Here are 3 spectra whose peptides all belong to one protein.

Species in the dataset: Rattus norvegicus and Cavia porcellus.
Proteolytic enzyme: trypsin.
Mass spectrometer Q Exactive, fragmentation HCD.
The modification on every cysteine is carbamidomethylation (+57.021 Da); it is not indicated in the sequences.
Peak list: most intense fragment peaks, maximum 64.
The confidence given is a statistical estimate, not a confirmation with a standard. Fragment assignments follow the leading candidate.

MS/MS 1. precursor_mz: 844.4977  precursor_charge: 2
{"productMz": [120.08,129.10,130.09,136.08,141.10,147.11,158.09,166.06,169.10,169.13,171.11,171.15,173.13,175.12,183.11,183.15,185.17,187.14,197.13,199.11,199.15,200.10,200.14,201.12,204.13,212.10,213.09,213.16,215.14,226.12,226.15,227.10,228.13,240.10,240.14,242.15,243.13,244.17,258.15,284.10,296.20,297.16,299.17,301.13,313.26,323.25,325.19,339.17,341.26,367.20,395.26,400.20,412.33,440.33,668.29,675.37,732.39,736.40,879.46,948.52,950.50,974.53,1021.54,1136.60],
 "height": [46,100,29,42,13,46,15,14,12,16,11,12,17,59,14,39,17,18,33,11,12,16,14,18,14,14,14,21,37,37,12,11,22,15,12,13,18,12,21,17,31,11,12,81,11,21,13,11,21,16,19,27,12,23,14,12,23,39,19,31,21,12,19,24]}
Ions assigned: y1-H2O at 129.10, Imm-F at 120.08, y1 at 147.11, y1-NH3 at 130.09, y7 at 732.39, b4 at 440.33, b3 at 341.26, y2-H2O at 258.15, y9 at 950.50, b3-H2O at 323.25, y8 at 879.46, y10 at 1021.54, y6 at 675.37, int. VQA at 299.17, a4 at 412.33, a3 at 313.26
Sequence: KLVVVQAAFGGTQLEK - 0.99

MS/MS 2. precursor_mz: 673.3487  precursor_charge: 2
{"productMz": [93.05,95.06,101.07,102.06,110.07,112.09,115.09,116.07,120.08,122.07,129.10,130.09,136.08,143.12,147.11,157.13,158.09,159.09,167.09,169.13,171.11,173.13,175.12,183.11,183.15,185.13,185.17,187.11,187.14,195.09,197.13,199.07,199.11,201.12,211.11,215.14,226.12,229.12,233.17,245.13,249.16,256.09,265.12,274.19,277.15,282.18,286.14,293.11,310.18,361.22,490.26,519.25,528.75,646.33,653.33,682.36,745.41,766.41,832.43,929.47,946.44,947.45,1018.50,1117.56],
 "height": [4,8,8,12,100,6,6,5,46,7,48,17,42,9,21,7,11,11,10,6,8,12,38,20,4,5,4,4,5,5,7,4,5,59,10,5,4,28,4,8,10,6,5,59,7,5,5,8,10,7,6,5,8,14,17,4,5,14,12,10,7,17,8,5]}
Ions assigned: y2 at 274.19, a2 at 201.12, y1 at 175.12, b2 at 229.12, y8 at 947.45, y5 at 646.33, a1 at 102.06, y7 at 832.43, y1-NH3 at 158.09, Imm-W at 159.09, b3-H2O at 310.18, b2-H2O at 211.11, y9 at 1018.50, Imm-R-NH3 at 112.09, y6 at 745.41, int. VAD at 286.14, y10 at 1117.56
Sequence: EVVADSVWADVR - 0.99

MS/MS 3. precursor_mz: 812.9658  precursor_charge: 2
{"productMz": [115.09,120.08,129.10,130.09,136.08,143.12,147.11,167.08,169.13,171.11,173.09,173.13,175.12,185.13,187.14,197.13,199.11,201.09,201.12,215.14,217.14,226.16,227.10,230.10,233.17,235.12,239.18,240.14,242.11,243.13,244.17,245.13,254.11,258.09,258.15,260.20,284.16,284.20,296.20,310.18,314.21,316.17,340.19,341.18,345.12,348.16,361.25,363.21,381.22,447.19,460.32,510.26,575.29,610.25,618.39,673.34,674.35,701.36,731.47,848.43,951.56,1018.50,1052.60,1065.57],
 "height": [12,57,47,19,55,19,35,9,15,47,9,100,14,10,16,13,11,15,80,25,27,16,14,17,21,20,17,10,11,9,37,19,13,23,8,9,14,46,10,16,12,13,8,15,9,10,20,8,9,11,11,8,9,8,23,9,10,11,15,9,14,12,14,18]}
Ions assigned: a2 at 173.13, b2 at 201.12, Imm-Y at 136.08, y1-H2O at 129.10, y1 at 147.11, y6 at 618.39, y3 at 361.25, y1-NH3 at 130.09, y7 at 731.47, y9 at 951.56, y10 at 1052.60, b3 at 314.21, y4 at 460.32, b3-H2O at 296.20, int. GTV-H2O at 240.14, y2 at 260.20, int. GTV at 258.15
Sequence: TVLTSATGYLGTVTIK - 0.99

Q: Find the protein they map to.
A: Complement C3 (C3, P12387, Cavia porcellus).